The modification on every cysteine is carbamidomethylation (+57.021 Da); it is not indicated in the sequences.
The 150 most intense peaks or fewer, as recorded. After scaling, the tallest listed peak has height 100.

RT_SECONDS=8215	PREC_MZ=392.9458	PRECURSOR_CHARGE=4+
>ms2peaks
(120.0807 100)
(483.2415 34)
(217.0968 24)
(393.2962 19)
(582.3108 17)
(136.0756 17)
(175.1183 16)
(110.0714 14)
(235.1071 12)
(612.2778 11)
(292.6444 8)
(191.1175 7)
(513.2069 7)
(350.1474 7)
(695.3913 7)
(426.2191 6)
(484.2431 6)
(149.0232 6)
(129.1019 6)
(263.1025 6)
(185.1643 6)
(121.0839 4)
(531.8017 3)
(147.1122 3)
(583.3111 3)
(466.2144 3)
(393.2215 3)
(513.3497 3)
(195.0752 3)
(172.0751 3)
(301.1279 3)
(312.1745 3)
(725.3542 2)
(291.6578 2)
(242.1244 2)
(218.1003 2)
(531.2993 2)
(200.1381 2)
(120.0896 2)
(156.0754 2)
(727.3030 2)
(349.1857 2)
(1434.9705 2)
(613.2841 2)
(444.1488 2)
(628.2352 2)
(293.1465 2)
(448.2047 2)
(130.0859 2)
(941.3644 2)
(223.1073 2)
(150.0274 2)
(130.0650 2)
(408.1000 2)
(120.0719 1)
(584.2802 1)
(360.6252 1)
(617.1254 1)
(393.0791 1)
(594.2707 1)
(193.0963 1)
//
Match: FDPDHYVLVGNHR
Reliability: very high
Lower-ranked matches: nothing close
Formula: C71H101N21O20
Matched intensity: 67%
Backbone bonds with an ion: 7 of 12
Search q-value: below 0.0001
Protein match: glutamate carboxypeptidase II (TRIADDRAFT_64334, B3SAI0)
Observed mass: 1567.754 Da
Fragment annotation:
H immonium 110.0714
F immonium 120.0807
F immonium M+1 121.0839
Y immonium 136.0756
y1 175.1183
a2 235.1071
y4^2 242.1244
b2 263.1025
y5^2 291.6578
int(HY) 301.1279
y2 312.1745
int(PDH) 350.1474
y3 426.2191
y4-NH3 466.2144
y4 483.2415
y4 M+1 484.2431
int(PDHY) 513.2069
y5 582.3108
y5 M+1 583.3111
int(PDHYV) 612.2778
int(PDHYV) M+1 613.2841
y6 695.3913
int(PDHYVL) 725.3542

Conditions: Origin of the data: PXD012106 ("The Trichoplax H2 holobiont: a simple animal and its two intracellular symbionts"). The sample was prepared from Trichoplax sp. H2. Sample conditions: material: whole animals. Proteins were proteolysed with trypsin. The fragmentation method was HCD, and the measurements were made on Q Exactive.